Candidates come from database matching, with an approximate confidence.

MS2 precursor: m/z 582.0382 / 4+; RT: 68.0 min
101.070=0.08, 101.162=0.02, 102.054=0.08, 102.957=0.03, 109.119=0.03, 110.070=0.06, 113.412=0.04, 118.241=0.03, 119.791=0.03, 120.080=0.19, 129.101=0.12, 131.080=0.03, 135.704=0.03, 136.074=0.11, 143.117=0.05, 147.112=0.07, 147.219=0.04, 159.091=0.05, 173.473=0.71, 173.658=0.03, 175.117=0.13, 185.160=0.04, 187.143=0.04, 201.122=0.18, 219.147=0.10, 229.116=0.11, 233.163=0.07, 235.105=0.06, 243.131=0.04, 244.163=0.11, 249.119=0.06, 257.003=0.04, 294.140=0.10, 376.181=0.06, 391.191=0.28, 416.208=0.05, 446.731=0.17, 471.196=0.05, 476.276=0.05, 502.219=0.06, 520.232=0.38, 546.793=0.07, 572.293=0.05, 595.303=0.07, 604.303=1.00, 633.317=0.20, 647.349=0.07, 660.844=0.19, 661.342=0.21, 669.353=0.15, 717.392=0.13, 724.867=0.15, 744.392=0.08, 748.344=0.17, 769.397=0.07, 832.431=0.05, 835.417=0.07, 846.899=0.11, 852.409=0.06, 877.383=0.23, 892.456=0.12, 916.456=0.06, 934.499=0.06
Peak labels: y(1) = 175.117, y(3) = 391.191, y(4) = 520.232, y(5) = 633.317, y(6) = 748.344, y(7) = 877.383, b(7) = 892.456, b(7)²⁺ = 446.731, b(9)²⁺ = 546.793, b(10)²⁺ = 604.303, b(11)²⁺ = 660.844, b(12)²⁺ = 724.867, b(14)²⁺ = 846.899, y(4)-H2O = 502.219, b(10)-H2O²⁺ = 595.303, a(1) = 143.117, internal IS = 201.122, internal DL = 229.116, internal EL = 243.131, Imm-Q = 101.070, Imm-E = 102.054, Imm-H = 110.070, b(11)²⁺ iso1 = 661.342
Leading candidate: [Carbamidomethyl]-IRELEGHISDLQEDLESER
Confidence: possible, 40%
Close rivals: IRELEGH[Carbamidomethyl]ISDLQEDLESER - unlikely, 20%; something unlisted - possible, 40%

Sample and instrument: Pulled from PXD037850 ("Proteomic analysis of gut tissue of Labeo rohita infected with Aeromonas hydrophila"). The sample was obtained from Labeo rohita. Sample conditions: material: intestine tissue; treatment: vehicle (PBS injection); time: 48 hours post infection. Enzyme: trypsin. MS instrument: Orbitrap Fusion | fragmentation: HCD.